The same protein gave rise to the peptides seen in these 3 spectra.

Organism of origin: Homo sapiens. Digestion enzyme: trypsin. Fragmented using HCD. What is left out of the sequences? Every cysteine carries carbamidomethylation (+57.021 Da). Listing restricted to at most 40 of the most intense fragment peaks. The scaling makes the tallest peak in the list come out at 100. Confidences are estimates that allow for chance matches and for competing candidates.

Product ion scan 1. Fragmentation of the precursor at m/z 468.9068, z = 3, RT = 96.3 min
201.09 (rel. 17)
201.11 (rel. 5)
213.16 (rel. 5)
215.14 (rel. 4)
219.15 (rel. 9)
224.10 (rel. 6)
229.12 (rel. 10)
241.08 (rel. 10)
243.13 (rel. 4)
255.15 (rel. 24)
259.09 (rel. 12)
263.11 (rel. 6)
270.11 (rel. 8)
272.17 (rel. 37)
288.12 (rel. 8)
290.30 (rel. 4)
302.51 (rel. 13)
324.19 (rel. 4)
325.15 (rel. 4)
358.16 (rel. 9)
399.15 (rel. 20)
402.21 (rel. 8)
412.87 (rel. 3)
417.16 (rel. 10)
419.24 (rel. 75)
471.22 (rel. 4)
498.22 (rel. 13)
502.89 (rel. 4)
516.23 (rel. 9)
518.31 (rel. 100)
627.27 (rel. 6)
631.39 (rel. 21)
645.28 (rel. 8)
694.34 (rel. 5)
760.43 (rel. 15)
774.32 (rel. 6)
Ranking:
#1 ESAEVEEIVFPR (high, 99%)
Matched peaks: 201.09 internal AE, 213.16 internal IV, 215.14 internal EI-CO, 229.12 internal EV, 241.08 internal EE-H2O, 243.13 internal EI, 255.15 y2-NH3, 259.09 internal EE, 270.11 b3-H2O, 272.17 y2, 288.12 b3, 358.16 internal EVE, 399.15 b4-H2O, 402.21 y3-NH3, 417.16 b4, 419.24 y3, 498.22 b5-H2O, 516.23 b5, 518.31 y4, 631.39 y5, 645.28 b6, 760.43 y6, 774.32 b7

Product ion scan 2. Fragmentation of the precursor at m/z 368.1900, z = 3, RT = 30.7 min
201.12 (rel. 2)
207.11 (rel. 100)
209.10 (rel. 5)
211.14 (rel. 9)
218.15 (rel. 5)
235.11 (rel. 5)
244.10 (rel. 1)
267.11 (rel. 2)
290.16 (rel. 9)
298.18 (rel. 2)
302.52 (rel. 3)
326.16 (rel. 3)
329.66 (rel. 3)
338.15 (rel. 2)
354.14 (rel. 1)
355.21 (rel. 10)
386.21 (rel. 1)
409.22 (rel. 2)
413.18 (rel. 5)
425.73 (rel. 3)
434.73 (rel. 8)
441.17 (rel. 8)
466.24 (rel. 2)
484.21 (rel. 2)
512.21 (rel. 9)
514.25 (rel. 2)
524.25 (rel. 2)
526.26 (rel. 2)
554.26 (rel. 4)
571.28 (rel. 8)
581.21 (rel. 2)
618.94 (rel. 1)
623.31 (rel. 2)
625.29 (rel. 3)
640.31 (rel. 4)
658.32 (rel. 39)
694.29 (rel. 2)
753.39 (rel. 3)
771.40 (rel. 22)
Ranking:
#1 SFPLSSEHAK (high, 99%)
Matched peaks: 201.12 y2-NH3, 207.11 a2, 209.10 internal HA, 211.14 internal PL, 218.15 y2, 235.11 b2, 267.11 internal EH, 290.16 y8^3, 298.18 internal PLS, 329.66 y6^2, 338.15 internal EHA, 354.14 internal SEH, 355.21 y3, 386.21 y7^2, 425.73 y8-H2O^2, 434.73 y8^2, 441.17 internal SSEH, 466.24 y4-H2O, 514.25 internal PLSSE, 554.26 y5-NH3, 571.28 y5, 640.31 y6-H2O, 658.32 y6, 753.39 y7-H2O, 771.40 y7

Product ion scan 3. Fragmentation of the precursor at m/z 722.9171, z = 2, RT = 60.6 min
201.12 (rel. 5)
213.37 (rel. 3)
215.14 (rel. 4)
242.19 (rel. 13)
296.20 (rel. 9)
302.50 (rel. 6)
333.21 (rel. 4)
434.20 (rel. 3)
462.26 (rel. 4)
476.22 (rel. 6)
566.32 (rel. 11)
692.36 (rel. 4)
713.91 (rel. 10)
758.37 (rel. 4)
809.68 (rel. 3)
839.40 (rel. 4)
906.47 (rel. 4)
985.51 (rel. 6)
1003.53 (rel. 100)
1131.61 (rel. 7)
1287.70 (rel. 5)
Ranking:
#1 LSLKPTLTEESVK (high, 99%)
Matched peaks: 201.12 b2, 215.14 internal TL, 242.19 internal LK, 296.20 b3-H2O, 333.21 y3, 462.26 y4, 566.32 y10^2, 713.91 precursor-H2O^2, 906.47 y8, 985.51 y9-H2O, 1003.53 y9, 1131.61 y10

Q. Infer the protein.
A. Cadherin-2 (CDH2, P19022).

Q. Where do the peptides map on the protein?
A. SFPLSSEHAK (92-101), LSLKPTLTEESVK (121-133), ESAEVEEIVFPR (134-145).

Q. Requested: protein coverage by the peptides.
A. 35/906 residues (4%).